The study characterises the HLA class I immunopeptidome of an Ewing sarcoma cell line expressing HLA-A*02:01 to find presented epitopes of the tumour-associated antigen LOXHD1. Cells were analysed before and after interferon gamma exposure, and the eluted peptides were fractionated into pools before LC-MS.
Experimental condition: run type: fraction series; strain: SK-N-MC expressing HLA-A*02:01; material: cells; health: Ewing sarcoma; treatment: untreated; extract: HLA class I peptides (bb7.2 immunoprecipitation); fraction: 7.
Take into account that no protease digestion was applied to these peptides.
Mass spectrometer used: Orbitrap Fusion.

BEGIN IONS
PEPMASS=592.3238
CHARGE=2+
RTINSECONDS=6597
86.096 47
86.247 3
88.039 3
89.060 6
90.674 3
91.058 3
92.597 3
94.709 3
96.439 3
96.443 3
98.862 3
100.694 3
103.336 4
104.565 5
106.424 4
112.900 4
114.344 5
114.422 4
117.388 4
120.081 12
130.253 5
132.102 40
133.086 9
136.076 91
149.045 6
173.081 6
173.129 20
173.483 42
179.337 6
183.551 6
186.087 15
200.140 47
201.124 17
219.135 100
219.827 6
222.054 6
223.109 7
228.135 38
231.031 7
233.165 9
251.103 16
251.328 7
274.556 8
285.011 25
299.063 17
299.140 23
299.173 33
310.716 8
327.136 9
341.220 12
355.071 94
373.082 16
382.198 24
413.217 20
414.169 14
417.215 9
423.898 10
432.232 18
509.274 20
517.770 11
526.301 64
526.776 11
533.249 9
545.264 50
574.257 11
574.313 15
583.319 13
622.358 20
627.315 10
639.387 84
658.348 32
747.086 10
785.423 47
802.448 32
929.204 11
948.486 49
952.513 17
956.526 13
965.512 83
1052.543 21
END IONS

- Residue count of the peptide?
  Number of residues: 10.

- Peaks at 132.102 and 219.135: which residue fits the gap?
  The gap equals 87.033 and corresponds to serine (S), which has a residue mass of 87.032.

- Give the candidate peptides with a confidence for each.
  NLANIIYYSL (prob. 0.99)

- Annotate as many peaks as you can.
  86.096,imm. L/I
132.102,y1
136.076,imm. Y
186.087,internal AN
200.140,a2
201.124,y2-H2O
219.135,y2
223.109,internal YS-CO
228.135,b2
251.103,internal YS
299.140,internal YY-CO
299.173,b3
327.136,internal YY
341.220,internal NII
382.198,y3
413.217,b4
414.169,internal YYS
509.274,b5-NH3
526.301,b5
545.264,y4
583.319,prec-H2O^2
622.358,b6-NH3
639.387,b6
658.348,y5
785.423,b7-NH3
802.448,b7
948.486,b8-NH3
965.512,b8
1052.543,b9

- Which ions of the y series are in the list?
  y1, y2, y3, y4 and y5.